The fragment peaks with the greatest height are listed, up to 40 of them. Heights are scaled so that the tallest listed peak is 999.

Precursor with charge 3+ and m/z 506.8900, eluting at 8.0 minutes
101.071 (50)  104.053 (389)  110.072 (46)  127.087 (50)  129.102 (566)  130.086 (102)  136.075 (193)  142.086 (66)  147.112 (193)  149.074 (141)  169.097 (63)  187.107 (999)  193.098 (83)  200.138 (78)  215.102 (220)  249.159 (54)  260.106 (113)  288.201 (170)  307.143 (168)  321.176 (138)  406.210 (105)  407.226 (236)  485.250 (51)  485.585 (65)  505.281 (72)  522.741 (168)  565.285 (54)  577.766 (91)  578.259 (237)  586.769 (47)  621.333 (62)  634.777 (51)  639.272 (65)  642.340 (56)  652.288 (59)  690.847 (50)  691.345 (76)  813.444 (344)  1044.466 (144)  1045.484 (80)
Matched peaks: 147.11 (y1), 307.14 (y2), 406.21 (y3), 505.28 (y4), 642.34 (y5), 1044.47 (y9), 522.74 (y9²⁺), 586.77 (y10²⁺), 652.29 (y11²⁺), 215.10 (b2), 129.10 (y1-H2O), 130.09 (y1-NH3), 577.77 (y10-H2O²⁺), 578.26 (y10-NH3²⁺), 187.11 (a2), 260.11 (internal MQ), 101.07 (Imm-Q), 104.05 (Imm-M), 110.07 (Imm-H)
Candidates:
* DVMQGTDEHVVC[+57.0215]K with an M+1 precursor, 0.85
* DVMQ[+0.9840]GTDEHVVC[+57.0215]K, 0.05
Mods: carbamidomethylation on C12 | Chemical formula: C61H100N18O23S2 | Calculated monoisotopic mass: 1516.6650 Da | Bond coverage: 8 of 12 | From protein: Immunoglobulin heavy constant mu (IGHM, P01871) | Residues: 77-89 | Protein's organism: Homo sapiens | Precursor neutral mass: 1517.648 Da (M+1 peak) | Residues whose order the peaks leave open: D1-V2, G5-E8

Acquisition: The biological material was derived from Homo sapiens. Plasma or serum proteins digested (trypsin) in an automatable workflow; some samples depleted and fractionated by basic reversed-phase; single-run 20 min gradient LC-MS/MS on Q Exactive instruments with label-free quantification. Enzyme: trypsin. Peptides were fragmented with HCD.